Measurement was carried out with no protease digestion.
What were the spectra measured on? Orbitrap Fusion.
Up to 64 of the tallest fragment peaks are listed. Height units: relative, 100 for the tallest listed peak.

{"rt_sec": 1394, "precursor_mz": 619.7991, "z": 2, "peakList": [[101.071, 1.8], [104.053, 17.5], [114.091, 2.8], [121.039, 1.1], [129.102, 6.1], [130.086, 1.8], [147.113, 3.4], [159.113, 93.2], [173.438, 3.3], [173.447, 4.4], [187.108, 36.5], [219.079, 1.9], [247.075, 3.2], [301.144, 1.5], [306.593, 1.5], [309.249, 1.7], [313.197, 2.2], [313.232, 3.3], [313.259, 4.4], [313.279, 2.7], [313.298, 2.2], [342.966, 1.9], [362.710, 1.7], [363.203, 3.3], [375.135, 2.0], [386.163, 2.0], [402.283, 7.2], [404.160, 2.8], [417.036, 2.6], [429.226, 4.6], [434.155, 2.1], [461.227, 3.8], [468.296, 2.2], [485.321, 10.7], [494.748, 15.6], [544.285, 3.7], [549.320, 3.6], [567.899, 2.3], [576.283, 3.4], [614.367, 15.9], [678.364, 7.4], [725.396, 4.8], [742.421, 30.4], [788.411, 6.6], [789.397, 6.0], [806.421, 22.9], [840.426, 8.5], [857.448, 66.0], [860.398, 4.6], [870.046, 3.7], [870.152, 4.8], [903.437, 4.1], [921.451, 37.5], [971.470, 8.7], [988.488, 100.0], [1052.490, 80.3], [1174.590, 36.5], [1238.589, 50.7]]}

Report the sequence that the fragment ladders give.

Precursor (2+) at m/z 619.7991: neutral mass 1237.584 Da.

y series from the C-terminal end, starting value H2O + H+ (19.018):
y1 147.113: +128.095 = K
y3 402.283: +255.170 = a mass that would fit R + V
y4 549.320: +147.037 = M(+15.99)
y5 678.364: +129.044 = E
y6 806.421: +128.057 = Q
y7 921.451: +115.030 = D
y8 1052.490: +131.039 = M
Subtract the last y ion from the whole peptide (MH+): 186.10 = a mass that would fit S + V

Together the steps give (186.10 Da)MDQEM(ox)(255.170 Da)K, with each open stretch written as its mass.

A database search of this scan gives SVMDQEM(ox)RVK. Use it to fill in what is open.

The gap of 186.10 is SV, calculated 186.100.
The gap of 255.170 is RV, calculated 255.170.
The whole peptide comes to 1237.579 Da, against 1237.584 measured.

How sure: near certain
Identified fragments:
m/z 147.11: y1
m/z 402.28: y3
m/z 549.32: y4
m/z 678.36: y5
m/z 806.42: y6
m/z 921.45: y7
m/z 461.23: y7^2+
m/z 1052.49: y8
m/z 576.28: y9^2+
m/z 187.11: b2
m/z 129.10: y1-18
m/z 130.09: y1-17
m/z 485.32: y4-64
m/z 614.37: y5-64
m/z 742.42: y6-64
m/z 788.41: y6-18
m/z 789.40: y6-17
m/z 857.45: y7-64
m/z 903.44: y7-18
m/z 429.23: y7-64^2+
m/z 988.49: y8-64
m/z 544.29: y9-64^2+
m/z 159.11: a2
m/z 1238.59: prec
m/z 219.08: internal-MD-28
m/z 247.08: internal-MD
m/z 375.14: internal-MDQ
m/z 101.07: imm(Q)
m/z 104.05: imm(M)